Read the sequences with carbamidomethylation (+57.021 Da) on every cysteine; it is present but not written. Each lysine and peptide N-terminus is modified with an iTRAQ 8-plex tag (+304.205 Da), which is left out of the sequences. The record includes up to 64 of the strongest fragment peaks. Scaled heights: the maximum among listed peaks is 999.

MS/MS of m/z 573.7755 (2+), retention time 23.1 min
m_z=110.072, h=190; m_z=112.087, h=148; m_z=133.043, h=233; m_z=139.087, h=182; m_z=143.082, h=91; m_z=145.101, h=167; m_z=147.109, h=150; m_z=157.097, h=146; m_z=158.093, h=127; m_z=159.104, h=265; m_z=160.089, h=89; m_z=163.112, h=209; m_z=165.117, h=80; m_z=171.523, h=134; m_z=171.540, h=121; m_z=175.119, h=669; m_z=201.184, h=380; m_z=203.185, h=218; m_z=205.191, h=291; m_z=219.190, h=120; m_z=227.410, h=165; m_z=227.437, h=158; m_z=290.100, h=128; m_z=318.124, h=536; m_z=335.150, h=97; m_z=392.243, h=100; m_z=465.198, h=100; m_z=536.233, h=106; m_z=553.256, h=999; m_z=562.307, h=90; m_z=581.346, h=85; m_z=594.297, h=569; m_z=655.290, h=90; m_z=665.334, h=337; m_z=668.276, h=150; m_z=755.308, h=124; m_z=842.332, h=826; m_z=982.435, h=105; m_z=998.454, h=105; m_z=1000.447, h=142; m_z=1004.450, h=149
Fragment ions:
mz,ion
175.119,y1 +R
335.150,y2 +C
553.256,y4 +AF
668.276,y5 +D
755.308,y6 +S
392.243,b1 +S
594.297,b3 +SD
665.334,b4 +A
158.093,y1-NH3
318.124,y2-NH3
465.198,y3-NH3
536.233,y4-NH3
112.087,imm. R-NH3
133.043,imm. C(cam)
Ranking:
- SSDAFCR, 0.99
Chemical formula: C40[13C]7H75N14[15N]O16S | Monoisotopic mass: 1145.5442 Da | Precursor error: -6.8 ppm | Bond coverage: 6 of 6 | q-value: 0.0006 | Order not fixed by the main ion series: none

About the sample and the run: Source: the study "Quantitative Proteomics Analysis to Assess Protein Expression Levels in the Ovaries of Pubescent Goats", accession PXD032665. organism=Capra hircus. Recorded for this sample: strain: Anhui white goat; material: ovary; itraq mix: prepubertal and pubertal ovaries. For digestion, trypsin was used. Source instrument: Q Exactive HF.